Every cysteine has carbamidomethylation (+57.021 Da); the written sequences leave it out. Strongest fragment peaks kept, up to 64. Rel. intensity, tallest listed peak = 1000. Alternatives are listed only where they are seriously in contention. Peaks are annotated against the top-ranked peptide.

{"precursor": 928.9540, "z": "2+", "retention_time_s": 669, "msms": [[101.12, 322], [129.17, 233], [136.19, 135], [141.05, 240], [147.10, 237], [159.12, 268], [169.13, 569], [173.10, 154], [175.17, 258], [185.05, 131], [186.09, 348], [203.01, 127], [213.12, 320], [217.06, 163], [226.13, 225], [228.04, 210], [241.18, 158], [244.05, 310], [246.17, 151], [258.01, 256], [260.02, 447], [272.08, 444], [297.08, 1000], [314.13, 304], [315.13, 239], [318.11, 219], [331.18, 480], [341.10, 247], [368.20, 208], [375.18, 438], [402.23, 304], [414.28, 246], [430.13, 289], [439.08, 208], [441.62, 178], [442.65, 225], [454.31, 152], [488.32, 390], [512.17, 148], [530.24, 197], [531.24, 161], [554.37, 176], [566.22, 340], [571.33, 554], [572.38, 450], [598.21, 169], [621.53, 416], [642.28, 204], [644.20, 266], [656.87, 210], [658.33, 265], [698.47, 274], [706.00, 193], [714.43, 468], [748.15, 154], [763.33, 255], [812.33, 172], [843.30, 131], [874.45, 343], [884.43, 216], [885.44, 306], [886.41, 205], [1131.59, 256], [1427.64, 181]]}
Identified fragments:
mz,ion
175.17,y1
375.18,y3
488.32,y4
714.43,y6
874.45,y7
1131.59,y9
566.22,y9^2+
1427.64,y12
430.13,b5
598.21,b7
169.13,b2-H2O
341.10,b4-H2O
159.12,a2
331.18,a4
402.23,a5
Peptide candidates:
1. VSDGAPAQPCCLLIAER: high
Chemical formula: C77H129N23O26S2
Precursor error: +0.7 ppm
Share of listed intensity explained: 29%
Measured neutral mass: 1855.893 Da
Stretches of unproven order: V1-A5, P6-A7, P9-C10, A15-E16

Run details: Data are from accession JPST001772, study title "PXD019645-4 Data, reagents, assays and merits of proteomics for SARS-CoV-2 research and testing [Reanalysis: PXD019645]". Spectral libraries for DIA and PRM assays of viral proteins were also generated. Digestion: trypsin. Spectra were acquired on Orbitrap Fusion Lumos. Fragment masses are of low resolution, good to about 0.5 m/z.